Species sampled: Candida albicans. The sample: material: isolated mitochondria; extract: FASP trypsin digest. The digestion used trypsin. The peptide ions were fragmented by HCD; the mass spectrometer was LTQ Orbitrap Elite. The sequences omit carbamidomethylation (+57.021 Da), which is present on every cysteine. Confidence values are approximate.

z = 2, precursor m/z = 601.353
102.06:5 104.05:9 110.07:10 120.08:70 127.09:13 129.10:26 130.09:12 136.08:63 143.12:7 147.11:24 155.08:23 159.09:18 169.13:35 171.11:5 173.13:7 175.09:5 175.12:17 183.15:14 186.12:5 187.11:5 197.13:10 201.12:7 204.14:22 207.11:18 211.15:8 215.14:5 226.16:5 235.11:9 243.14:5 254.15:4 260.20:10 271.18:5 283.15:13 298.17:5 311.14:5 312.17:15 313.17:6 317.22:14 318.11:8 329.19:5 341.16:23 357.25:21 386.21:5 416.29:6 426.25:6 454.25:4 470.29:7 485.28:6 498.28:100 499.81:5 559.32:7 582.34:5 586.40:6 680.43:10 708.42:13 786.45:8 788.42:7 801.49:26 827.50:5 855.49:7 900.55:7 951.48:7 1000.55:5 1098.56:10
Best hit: FGPVSQGLVIGK (confidence 99%)
PTMs: none; Molecular formula: C56H92N14O15; Cleavages seen: 7 of 11; From protein: Mitochondrial inner membrane protease subunit (IMP2, A0A1D8PN24); Taxon: Candida albicans; Residues the ladder does not order: F1-P3, S5-Q6, G7-L8
Identified fragments: 120.08 -> F immonium | 129.10 -> y1-H2O | 130.09 -> y1-NH3 | 147.11 -> y1 | 186.12 -> y2-H2O | 187.11 -> y2-NH3 | 204.14 -> y2 | 254.15 -> internal-GPV | 317.22 -> y3 | 386.21 -> internal-SQGL | 416.29 -> y4 | 586.40 -> y6 | 801.49 -> y8 | 900.55 -> y9